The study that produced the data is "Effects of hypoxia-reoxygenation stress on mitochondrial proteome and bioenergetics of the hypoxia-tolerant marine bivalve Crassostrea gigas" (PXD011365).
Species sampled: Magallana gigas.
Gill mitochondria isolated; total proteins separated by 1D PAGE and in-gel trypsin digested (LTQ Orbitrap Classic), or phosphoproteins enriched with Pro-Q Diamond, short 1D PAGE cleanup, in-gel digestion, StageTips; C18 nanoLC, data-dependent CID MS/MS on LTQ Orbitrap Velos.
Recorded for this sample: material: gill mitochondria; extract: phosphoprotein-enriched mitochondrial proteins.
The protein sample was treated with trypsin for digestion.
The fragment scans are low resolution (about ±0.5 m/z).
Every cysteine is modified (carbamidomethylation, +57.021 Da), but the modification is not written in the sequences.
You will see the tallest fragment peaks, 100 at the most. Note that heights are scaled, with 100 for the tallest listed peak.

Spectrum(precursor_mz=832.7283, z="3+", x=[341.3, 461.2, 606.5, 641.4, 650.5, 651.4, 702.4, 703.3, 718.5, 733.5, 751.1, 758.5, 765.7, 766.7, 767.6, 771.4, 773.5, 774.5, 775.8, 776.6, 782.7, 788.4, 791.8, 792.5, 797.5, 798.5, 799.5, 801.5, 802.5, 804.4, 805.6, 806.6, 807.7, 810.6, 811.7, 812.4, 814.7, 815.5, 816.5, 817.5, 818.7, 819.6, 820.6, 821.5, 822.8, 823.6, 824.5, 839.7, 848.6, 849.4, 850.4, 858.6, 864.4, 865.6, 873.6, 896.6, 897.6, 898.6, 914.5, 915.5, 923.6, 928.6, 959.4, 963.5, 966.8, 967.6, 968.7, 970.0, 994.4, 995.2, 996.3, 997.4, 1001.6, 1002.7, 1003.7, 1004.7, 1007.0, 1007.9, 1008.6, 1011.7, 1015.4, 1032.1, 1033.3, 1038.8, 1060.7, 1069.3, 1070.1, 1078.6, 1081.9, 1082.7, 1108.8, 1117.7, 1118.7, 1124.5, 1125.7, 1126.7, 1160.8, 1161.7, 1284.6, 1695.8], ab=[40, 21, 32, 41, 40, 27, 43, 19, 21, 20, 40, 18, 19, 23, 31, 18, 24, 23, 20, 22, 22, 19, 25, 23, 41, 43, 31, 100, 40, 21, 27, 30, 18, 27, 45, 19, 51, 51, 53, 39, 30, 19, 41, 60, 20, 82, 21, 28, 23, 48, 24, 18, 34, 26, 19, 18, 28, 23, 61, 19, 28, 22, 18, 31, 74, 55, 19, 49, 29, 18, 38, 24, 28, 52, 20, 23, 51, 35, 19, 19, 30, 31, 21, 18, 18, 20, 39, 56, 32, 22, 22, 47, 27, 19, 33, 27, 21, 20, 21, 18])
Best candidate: YVNDPIFFQDELTICGQDPPK
Estimated confidence: 0.99
Competing matches: n/a
PTMs: only the fixed ones | Chemical formula: C113H166N26O36S | Calculated mass: 2495.1679 Da | Precursor mass error: -1.9 ppm | Matched intensity: 24% | Bond coverage: 10 of 20 | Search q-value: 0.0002 | From protein: Uncharacterized protein (CGI_10024026, K1Q0U6) | Residues: 127-147 | Order not fixed by the main ion series: Y1-V2, D4-I6, D10-T13, G16-D18, P19-K21
Ion assignments: 341.3 y3 | 641.4 y6 | 702.4 b6 | 703.3 b6 13C | 751.1 y13 2+ | 801.5 y7 | 802.5 y7 13C | 839.7 b14-H2O 2+ | 848.6 b14 2+ | 849.4 b7 | 850.4 b7 13C | 914.5 y8 | 915.5 y8 13C | 928.6 b15 2+ | 1060.7 y18 2+ | 1078.6 b18 2+ | 1108.8 y19-H2O 2+ | 1117.7 y19 2+ | 1124.5 b9 | 1695.8 b14